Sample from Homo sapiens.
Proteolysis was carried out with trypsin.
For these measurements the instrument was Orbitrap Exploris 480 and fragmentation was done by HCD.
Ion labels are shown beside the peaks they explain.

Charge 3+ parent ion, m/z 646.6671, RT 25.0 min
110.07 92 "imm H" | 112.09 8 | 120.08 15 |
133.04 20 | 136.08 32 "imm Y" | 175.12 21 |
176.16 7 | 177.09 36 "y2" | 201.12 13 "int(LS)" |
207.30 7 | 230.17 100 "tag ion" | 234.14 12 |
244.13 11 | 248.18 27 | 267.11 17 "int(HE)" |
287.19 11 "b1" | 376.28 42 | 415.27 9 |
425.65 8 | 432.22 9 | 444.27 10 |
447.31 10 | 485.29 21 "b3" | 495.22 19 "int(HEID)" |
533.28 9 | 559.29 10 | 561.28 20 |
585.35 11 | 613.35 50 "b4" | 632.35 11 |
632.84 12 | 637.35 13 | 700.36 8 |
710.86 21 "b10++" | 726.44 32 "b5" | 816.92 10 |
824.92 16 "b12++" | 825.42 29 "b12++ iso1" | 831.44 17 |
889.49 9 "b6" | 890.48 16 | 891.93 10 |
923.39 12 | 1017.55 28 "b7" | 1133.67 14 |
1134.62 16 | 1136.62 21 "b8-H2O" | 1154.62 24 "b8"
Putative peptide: [TMT6plex]-GPTQIYQHHEIDLSA - very high
Formula: C83[13C]4H133N22[15N]O27
Calculated mass: 1936.9846 Da
Explained intensity: 58%
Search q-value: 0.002
Organism: Homo sapiens
Measured neutral mass: 1936.979 Da